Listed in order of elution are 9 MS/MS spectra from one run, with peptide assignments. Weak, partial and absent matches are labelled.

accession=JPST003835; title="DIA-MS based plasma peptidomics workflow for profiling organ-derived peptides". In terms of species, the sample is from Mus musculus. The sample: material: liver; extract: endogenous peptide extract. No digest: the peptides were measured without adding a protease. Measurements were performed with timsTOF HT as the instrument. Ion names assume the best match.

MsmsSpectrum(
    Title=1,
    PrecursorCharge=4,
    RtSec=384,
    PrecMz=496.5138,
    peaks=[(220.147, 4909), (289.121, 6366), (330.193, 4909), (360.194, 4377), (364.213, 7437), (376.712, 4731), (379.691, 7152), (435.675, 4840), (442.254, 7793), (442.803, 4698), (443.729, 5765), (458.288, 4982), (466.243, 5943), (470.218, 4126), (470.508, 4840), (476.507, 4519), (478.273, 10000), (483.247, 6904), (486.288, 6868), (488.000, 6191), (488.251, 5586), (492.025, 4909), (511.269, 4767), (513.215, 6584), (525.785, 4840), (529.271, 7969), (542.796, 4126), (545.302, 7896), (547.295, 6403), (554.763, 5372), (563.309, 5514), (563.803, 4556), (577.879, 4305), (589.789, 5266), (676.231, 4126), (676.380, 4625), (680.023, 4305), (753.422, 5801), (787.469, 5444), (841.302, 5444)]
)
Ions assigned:
* 478.273 = y9^2
* 542.796 = y10^2 +E
* 529.271 = b4
* 511.269 = b4-18
* 376.712 = b6-18^2
* 554.763 = b9-17^2
* 589.789 = b10-18^2
Top hit: EKRDLQEEPAPVRKNSS (low, 60%)

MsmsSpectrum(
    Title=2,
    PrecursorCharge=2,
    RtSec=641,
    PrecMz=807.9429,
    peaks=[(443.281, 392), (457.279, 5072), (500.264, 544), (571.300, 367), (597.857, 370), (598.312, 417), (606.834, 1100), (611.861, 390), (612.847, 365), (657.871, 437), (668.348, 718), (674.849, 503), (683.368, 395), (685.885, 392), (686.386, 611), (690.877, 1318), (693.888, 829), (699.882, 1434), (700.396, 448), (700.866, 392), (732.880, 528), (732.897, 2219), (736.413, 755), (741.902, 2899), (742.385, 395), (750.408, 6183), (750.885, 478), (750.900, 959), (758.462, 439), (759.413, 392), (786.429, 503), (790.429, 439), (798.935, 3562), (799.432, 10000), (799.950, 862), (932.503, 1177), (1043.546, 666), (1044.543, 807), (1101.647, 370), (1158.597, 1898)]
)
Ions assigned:
* 932.503 = y9
* 1158.597 = y11 +PE
* 457.279 = b4
* 683.368 = b6 +PE
* 606.834 = b11^2
* 699.882 = b13^2 +SV
* 750.408 = b14^2 +T
* 1043.546 = y10-18
* 598.312 = b11-17^2
* 690.877 = b13-18^2
* 741.902 = b14-17^2
* 798.935 = precursor-18^2
* 799.432 = precursor-17^2
* 1044.543 = y10-18 13C
Top hit: QTKVPETTQKASVTP (high, 90%)
Cleavages seen: 5 of 14
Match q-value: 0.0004
Protein's organism: Mus musculus
Residues whose order the peaks leave open: Q1-V4, P5-E6, T7-A11, S12-V13

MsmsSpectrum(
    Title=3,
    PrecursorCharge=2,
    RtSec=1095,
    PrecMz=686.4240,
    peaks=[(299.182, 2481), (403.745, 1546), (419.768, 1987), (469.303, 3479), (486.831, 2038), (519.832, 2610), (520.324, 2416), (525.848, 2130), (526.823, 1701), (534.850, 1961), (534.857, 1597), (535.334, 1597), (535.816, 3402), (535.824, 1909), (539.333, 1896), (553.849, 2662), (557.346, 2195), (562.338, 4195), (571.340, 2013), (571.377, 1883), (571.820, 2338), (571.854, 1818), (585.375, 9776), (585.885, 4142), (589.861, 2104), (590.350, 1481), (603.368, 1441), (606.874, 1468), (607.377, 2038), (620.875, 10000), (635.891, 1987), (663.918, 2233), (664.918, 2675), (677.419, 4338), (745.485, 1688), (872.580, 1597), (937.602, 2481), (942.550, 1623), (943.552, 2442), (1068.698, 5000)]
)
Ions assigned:
* 872.580 = y7
* 1068.698 = y9 +PV
* 534.850 = y9^2
* 585.375 = y10^2 +T
* 635.891 = y11^2 +T
* 942.550 = b8
* 535.824 = b9^2 +K
* 571.340 = b10^2 +A
* 620.875 = b11^2 +V
* 526.823 = b9-18^2
* 562.338 = b10-18^2
* 677.419 = precursor-18^2
* 571.377 = internal KKWK
Top hit: TTTPVKKWKAVL (very high, 99%)
Cleavages seen: 8 of 11
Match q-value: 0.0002
Protein's organism: Mus musculus
Residues whose order the peaks leave open: P4-V5, K6-W8

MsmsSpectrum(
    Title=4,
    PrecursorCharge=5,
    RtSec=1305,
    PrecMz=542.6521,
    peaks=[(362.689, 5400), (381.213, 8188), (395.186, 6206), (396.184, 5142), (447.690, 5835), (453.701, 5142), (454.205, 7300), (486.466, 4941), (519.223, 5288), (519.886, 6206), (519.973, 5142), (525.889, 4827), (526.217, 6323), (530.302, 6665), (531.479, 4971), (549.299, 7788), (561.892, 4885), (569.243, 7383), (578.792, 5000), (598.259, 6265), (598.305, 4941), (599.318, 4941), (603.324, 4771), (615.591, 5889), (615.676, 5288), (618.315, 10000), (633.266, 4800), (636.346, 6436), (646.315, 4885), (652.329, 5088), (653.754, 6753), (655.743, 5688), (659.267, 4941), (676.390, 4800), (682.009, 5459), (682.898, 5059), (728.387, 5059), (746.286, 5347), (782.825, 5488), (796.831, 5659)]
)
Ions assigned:
* 381.213 = y3 +KYA
* 652.329 = y6 +DGV
* 598.259 = b10^2
* 395.186 = b3-18
* 646.315 = b5-17
Top hit: QFHLHWGSSDDHGSEHTVDGVKYA (low, 60%)

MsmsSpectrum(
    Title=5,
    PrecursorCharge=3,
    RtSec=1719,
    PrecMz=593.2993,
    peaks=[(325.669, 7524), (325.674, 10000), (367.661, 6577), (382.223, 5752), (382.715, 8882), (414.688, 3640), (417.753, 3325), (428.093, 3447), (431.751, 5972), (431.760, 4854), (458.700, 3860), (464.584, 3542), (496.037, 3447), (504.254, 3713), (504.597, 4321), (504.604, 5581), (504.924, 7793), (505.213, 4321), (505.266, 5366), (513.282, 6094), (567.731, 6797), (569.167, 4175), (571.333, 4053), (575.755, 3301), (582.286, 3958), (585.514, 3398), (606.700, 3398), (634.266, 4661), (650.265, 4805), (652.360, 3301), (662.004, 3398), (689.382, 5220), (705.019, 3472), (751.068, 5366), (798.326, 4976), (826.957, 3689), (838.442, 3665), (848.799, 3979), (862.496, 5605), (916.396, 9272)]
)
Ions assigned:
* 916.396 = y7
* 458.700 = y7^2
* 513.282 = b5
* 325.674 = b6^2 +H
* 862.496 = b8 +LV
* 431.751 = b8^2
Top hit: RGAEVHLVPWNHDFT (low, 60%)

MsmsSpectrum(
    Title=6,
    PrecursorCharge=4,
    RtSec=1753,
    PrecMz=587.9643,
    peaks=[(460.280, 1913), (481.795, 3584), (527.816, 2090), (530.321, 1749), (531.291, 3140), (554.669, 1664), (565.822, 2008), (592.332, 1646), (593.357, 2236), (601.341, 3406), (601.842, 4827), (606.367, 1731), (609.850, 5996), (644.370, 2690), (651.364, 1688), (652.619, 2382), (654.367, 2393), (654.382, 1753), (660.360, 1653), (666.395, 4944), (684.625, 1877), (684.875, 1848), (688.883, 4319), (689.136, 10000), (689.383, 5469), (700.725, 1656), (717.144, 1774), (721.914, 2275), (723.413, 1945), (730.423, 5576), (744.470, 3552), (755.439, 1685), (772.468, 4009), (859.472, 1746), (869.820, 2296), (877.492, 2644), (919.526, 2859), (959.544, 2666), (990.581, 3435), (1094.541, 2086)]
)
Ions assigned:
* 859.472 = b8
Top hit: TLVILCCLLTGCCCCCCCCLCCG (low, 60%)

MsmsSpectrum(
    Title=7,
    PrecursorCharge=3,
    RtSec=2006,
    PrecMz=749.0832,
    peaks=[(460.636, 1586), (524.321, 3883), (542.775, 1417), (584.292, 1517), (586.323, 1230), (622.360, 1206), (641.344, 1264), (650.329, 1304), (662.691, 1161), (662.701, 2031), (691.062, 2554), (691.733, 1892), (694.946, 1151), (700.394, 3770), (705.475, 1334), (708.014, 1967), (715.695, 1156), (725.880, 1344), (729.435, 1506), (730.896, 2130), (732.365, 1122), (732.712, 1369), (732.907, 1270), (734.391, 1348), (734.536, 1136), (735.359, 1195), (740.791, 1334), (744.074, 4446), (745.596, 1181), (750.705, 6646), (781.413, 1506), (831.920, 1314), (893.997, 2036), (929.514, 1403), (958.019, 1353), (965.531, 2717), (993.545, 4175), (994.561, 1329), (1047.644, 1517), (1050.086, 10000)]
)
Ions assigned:
* 1047.644 = y10
* 524.321 = y10^2
* 641.344 = b6
* 893.997 = b16^2
* 929.514 = b17^2 +A
* 993.545 = b19^2 +AG
* 1050.086 = b20^2 +L
* 965.531 = y18-17^2
Top hit: GIQRADSVAWNPHKLLAAGLQ (high, 90%)
Cleavages seen: 6 of 20
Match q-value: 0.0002
Protein's organism: Mus musculus
Residues whose order the peaks leave open: G1-D6, S7-N11, P12-L16, A18-G19

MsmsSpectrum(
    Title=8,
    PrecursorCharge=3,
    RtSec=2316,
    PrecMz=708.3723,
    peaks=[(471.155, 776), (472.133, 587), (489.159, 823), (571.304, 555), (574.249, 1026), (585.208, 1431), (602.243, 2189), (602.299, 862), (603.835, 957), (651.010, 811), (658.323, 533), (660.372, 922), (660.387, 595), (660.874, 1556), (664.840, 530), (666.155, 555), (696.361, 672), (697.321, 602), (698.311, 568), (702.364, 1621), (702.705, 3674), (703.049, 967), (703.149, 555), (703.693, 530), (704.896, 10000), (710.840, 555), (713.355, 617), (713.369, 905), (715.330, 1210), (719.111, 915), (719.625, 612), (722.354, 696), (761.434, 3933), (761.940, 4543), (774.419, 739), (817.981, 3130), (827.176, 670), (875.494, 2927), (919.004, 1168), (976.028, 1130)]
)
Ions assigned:
* 704.896 = y13^2
* 761.434 = y14^2 +I
* 817.981 = y15^2 +I
* 875.494 = y16^2 +D
* 919.004 = y17^2 +S
* 976.028 = y18^2 +N
* 489.159 = b5
* 602.243 = b6 +I
* 715.330 = b7 +I
* 472.133 = b5-17
* 697.321 = b7-18
* 574.249 = a6
* 702.364 = precursor-18^3
* 702.705 = precursor-17^3
* 761.940 = y14^2 13C
Top hit: GDNSDIIPTDTIKNTVHVLA (high, 90%)
Cleavages seen: 6 of 19
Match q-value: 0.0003
Protein's organism: Mus musculus
Residues whose order the peaks leave open: G1-D2, P8-A20

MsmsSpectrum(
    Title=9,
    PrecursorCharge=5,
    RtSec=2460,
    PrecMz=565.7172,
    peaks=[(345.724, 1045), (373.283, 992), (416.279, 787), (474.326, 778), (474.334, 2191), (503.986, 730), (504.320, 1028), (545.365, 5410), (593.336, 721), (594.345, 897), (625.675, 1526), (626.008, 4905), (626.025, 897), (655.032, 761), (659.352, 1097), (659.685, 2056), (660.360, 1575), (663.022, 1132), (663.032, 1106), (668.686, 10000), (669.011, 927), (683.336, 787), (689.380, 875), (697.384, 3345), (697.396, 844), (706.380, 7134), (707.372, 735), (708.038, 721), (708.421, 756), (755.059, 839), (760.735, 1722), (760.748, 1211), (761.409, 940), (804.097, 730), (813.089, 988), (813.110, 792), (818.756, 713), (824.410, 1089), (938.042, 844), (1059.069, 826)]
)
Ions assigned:
* 373.283 = y3 +IKI
* 474.326 = y4 +T
* 545.365 = y5 +A
* 697.384 = y12^2
* 625.675 = b15^3
* 668.686 = b16^3 +E
* 1059.069 = b17^2 +L
* 706.380 = b17^3
* 760.735 = b18^3 +Y
Top hit: AKRPELRNYFRSQIDELYATIKI (high, 90%)
Cleavages seen: 7 of 22
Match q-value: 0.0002
Protein's organism: Mus musculus
Residues whose order the peaks leave open: A1-R11, S12-D15, I21-I23